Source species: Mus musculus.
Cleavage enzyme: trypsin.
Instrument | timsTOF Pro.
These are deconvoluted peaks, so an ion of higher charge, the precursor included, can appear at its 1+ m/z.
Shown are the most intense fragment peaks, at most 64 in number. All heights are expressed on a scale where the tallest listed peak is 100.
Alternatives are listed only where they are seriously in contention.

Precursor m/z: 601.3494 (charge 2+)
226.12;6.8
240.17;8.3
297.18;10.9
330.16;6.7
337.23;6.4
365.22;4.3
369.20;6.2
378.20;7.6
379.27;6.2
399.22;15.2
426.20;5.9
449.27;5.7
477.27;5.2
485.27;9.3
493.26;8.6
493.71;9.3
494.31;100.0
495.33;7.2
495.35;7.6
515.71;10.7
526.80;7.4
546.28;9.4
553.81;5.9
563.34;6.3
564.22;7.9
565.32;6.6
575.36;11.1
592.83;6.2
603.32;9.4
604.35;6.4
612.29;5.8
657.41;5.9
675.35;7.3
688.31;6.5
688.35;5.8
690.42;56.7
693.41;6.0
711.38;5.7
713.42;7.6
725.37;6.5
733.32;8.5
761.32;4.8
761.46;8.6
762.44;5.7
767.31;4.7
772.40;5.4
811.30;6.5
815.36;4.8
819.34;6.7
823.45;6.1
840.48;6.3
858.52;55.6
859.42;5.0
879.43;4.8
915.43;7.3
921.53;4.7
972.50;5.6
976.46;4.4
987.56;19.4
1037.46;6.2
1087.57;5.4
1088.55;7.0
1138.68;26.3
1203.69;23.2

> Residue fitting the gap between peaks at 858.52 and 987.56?
The interval measures 129.04 and matches glutamate (E), residue mass 129.04.

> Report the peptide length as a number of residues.
11 amino acid residues.

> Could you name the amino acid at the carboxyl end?
That is lysine (K).

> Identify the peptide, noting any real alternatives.
LTEPAPVPIHK, 99%

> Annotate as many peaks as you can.
  365.22 int(PAPV)
  494.31 y4
  592.83 prec-NH3^2+
  690.42 y6
  761.46 y7
  858.52 y8
  987.56 y9

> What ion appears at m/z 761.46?
m/z 761.46 is y7: the last 7 residues (APVPIHK), charge 1+.

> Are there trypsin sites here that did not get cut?
No site was missed.

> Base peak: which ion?
mz=494.31; ion=y4; description=the last 4 residues (PIHK), charge 1+

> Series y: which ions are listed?
y4, y6, y7, y8 and y9.